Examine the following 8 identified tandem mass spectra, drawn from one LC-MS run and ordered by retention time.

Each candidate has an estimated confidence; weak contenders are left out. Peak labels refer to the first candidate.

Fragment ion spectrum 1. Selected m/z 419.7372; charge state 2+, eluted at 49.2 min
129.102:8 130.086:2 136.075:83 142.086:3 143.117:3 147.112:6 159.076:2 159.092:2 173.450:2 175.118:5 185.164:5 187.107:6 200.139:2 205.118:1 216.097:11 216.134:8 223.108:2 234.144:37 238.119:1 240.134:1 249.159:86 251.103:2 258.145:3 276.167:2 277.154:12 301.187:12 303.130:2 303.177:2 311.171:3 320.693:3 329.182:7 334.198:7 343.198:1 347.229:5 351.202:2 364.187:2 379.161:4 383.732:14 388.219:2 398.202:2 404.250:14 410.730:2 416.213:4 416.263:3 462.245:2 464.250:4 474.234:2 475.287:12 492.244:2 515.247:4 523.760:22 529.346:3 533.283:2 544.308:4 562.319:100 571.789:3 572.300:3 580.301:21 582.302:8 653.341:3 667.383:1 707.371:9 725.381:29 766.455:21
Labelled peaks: 562.319 y6+ | 249.159 a2+ | 136.075 immonium Y | 234.144 y2+ | 725.381 y7+ | 404.250 y4+ | 277.154 b2+ | 475.287 y5+ | 216.097 SAG internal | 707.371 y7-H2O+ | 129.102 y1-H2O+ | 216.134 y2-H2O+ | 329.182 SAGI internal | 147.112 y1+ | 347.229 y3+ | 544.308 y6-H2O+ | 464.250 a5+ | 379.161 YSAG internal | 258.145 GIS internal | 130.086 y1-NH3+ | 159.076 SA internal | 474.234 b5-H2O+ | 251.103 YS internal | 410.730 precursor-H2O++ | 492.244 b5+ | 223.108 YS-CO internal | 364.187 b3+ | 240.134 GIS-H2O internal
Assignment: LYSAGISK [firm]
Protein's organism: [Clostridium] asparagiforme; Measured neutral mass: 837.460 Da; Order not shown by the fragments: none

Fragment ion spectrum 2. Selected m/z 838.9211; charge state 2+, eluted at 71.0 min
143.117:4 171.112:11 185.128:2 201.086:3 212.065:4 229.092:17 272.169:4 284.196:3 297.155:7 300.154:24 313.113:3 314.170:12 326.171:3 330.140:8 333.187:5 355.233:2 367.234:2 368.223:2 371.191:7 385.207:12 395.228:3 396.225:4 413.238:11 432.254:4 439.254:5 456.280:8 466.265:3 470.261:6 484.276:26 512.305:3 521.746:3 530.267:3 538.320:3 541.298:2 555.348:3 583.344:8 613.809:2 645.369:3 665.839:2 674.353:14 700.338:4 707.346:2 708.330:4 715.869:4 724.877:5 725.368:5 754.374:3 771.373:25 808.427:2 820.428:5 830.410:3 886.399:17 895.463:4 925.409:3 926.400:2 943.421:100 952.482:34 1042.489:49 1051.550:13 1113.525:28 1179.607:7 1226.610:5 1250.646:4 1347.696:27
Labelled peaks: 952.482 y9+ | 1347.696 y13+ | 229.092 b2+ | 674.353 y13++ | 1051.550 y10+ | 330.140 b3+ | 297.155 PAQ internal | 1179.607 y11+ | 724.877 y14++ | 333.187 y3+ | 895.463 y8+ | 396.225 PAQV internal | 212.065 b2-NH3+ | 715.869 y14-H2O++ | 708.330 b7-NH3+ | 1250.646 y12+ | 432.254 y4+ | 313.113 b3-NH3+ | 830.410 precursor-NH3++ | 645.369 y6+ | 665.839 y13-NH3++ | 808.427 y7+ | 707.346 b7-H2O+
Assignment: NNTPAQVGSYNVVSAR [firm]
Protein's organism: Enterocloster hominis; Measured neutral mass: 1675.828 Da; Order not shown by the fragments: N11-V12, S14-R16

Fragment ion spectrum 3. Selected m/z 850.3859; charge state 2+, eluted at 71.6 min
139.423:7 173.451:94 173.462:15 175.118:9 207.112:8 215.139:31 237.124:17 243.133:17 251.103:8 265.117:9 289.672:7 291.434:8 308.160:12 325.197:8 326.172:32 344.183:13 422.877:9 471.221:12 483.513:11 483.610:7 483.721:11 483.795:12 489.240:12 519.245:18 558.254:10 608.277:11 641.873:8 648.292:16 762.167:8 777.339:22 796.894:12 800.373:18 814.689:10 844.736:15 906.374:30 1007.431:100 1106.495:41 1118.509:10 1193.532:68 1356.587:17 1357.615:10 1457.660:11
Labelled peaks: 1007.431 y9+ | 1193.532 y11+ | 1106.495 y10+ | 326.172 b3-H2O+ | 215.139 a2+ | 906.374 y8+ | 777.339 y7+ | 519.245 y5+ | 237.124 TY-CO internal | 1356.587 y12+ | 243.133 b2+ | 648.292 y6+ | 344.183 b3+ | 489.240 b4-H2O+ | 1457.660 y13+ | 265.117 TY internal | 175.118 y1+ | 251.103 YS internal
Assignment: EITYSVTEEEGTADR [firm]
Measured neutral mass: 1698.757 Da; Order not shown by the fragments: E1-I2, G11-D14

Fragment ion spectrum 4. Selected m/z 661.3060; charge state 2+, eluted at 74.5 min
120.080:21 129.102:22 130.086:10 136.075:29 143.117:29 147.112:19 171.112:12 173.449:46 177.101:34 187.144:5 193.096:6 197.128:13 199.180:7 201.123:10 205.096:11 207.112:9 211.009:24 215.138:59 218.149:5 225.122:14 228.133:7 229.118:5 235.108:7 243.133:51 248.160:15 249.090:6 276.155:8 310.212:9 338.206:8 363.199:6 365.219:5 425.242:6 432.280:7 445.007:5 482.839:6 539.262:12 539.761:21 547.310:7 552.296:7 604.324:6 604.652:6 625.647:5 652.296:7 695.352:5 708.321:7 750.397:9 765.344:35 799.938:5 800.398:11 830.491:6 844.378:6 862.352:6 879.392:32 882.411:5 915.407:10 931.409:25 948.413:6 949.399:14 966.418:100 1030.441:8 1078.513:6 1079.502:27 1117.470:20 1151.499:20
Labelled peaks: 136.075 immonium Y | 143.117 a2+ | 931.409 y8+ | 129.102 y1-H2O+ | 120.080 immonium F | 1151.499 y10+ | 147.112 y1+ | 171.112 b2+ | 201.123 y2-NH3+ | 130.086 y1-NH3+ | 228.133 b3+ | 652.296 precursor-H2O++ | 844.378 y7+ | 218.149 y2+ | 365.219 y3+
Assignment: AVGYSDSNYFAK [firm]
Protein's organism: Enterocloster hominis; Measured neutral mass: 1320.597 Da; Order not shown by the fragments: A1-V2, D6-Y9

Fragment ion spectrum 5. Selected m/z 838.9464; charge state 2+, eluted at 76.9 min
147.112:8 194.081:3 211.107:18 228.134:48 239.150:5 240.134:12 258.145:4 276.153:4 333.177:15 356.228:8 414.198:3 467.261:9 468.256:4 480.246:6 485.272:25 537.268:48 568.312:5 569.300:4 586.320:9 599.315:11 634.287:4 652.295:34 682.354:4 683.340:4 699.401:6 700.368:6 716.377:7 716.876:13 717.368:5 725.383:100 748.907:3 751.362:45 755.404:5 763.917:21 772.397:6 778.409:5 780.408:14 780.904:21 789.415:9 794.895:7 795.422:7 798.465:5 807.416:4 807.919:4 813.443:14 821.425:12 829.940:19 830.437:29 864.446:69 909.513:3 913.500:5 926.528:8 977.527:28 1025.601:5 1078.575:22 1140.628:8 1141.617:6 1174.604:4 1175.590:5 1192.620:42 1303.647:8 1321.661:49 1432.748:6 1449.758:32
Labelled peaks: 725.383 y13++ | 864.446 y8+ | 1321.661 y12+ | 537.268 y5+ | 228.134 b2+ | 751.362 y7+ | 1192.620 y11+ | 652.295 y6+ | 1449.758 y13+ | 830.437 precursor-NH3++ | 977.527 y9+ | 485.272 b4+ | 1078.575 y10+ | 780.904 y14-NH3++ | 829.940 precursor-H2O++ | 211.107 b2-NH3+ | 333.177 y3+ | 813.443 b7+ | 780.408 y14-H2O++ | 716.876 y13-NH3++ | 599.315 b5+ | 467.261 b4-H2O+ | 789.415 y14++ | 356.228 b3+ | 926.528 b8+ | 147.112 y1+ | 1303.647 y12-H2O+ | 1140.628 b10+ | 716.377 y13-H2O++ | 1432.748 y13-NH3+ | 480.246 y4+ | 700.368 b6+ | 1175.590 y11-NH3+ | 1025.601 b9+ | 276.153 y2+ | 634.287 y6-H2O+ | 682.354 b6-H2O+ | 258.145 y2-H2O+ | 1174.604 y11-H2O+ | 683.340 b6-NH3+ | 909.513 b8-NH3+
Assignment: VQKENTIIVDGFGEK [firm]
Protein's organism: [Clostridium] asparagiforme; Measured neutral mass: 1675.878 Da; Order not shown by the fragments: none

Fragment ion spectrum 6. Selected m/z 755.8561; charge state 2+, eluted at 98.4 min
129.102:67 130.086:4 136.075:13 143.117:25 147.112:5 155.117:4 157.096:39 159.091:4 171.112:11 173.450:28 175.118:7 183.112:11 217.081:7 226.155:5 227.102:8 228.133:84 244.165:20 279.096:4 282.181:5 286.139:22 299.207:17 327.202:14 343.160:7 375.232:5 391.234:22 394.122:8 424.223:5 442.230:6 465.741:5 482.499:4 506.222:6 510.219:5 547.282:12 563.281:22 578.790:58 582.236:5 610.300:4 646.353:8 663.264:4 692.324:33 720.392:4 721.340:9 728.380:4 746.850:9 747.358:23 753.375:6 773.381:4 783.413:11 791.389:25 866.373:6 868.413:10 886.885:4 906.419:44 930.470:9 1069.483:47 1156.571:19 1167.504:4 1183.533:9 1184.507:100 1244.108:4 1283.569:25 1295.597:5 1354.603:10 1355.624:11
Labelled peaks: 1184.507 y10+ | 228.133 b3+ | 129.102 a2+ | 1069.483 y9+ | 906.419 y8+ | 157.096 b2+ | 692.324 y6+ | 1283.569 y11+ | 143.117 VA-CO internal | 791.389 y7+ | 286.139 AVD internal | 563.281 y5+ | 391.234 y3+ | 244.165 y2+ | 299.207 a4+ | 327.202 b4+ | 136.075 immonium Y | 171.112 VA internal | 1354.603 y12+ | 746.850 precursor-H2O++ | 394.122 DYD internal | 442.230 b5+ | 147.112 y1+ | 226.155 y2-H2O+ | 424.223 b5-H2O+ | 279.096 DY internal | 130.086 y1-NH3+ | 773.381 y7-H2O+
Assignment: GVAVDYDVEGDFPK [firm]
Protein's organism: [Clostridium] asparagiforme; Measured neutral mass: 1509.698 Da; Order not shown by the fragments: G1-V2, G10-D11

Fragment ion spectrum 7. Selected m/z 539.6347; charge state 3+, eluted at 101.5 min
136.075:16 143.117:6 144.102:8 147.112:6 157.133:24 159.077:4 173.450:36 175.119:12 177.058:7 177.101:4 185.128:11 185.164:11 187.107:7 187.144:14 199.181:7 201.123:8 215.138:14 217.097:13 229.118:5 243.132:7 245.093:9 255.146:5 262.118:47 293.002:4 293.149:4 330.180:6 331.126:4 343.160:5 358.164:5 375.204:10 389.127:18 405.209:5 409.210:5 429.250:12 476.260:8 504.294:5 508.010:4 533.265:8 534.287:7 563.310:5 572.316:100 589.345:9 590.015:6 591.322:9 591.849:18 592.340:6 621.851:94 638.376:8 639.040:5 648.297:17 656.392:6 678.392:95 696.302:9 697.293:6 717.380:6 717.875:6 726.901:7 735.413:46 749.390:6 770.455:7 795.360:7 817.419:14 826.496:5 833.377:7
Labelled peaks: 572.316 y10++ | 678.392 y12++ | 621.851 y11++ | 262.118 b2+ | 735.413 y13++ | 136.075 immonium Y | 817.419 y7+ | 175.119 y1+ | 375.204 b3+ | 591.322 y5+ | 245.093 b2-NH3+ | 726.901 y13-NH3++ | 409.210 y7++ | 563.310 y10-H2O++ | 255.146 y2-NH3+
Assignment: FNLVGRLPEGVYPR [firm]
Protein's organism: Enterocloster citroniae; Measured neutral mass: 1615.882 Da; Order not shown by the fragments: G5-L7, P8-E9, G10-P13

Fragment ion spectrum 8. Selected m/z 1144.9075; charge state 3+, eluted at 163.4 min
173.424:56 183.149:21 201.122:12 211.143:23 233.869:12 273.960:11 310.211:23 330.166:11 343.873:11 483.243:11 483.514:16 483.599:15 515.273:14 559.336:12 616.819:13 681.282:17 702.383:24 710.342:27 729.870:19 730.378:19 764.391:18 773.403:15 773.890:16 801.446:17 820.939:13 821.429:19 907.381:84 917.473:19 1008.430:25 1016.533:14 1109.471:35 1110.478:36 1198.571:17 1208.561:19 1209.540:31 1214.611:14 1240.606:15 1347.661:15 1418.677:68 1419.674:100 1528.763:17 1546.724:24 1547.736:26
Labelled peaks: 1419.674 y13+ iso1 | 907.381 y8+ | 1418.677 y13+ | 1110.478 y10+ iso1 | 1109.471 y10+ | 1547.736 y15+ iso1 | 1008.430 y9+ | 1546.724 y15+ | 702.383 b7+ | 310.211 PLV internal | 1208.561 y11+ | 1528.763 b15-NH3+ | 801.446 b8+ | 681.282 y6+ | 773.890 y15++ | 330.166 SLE internal
Assignment: SPFTVGIVDDVTNLSLEVGAPLVTTPEGTTNC[+58.0055]K [good]
Protein's organism: Enterocloster hominis; Measured neutral mass: 3431.701 Da

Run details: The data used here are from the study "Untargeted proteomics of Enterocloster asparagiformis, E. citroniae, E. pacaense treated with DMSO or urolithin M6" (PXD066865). Experimental condition: material: cell lysate; treatment: vehicle (DMSO); time: 4 h. Proteins were subjected to digestion with trypsin. The measurements were made on Orbitrap Fusion.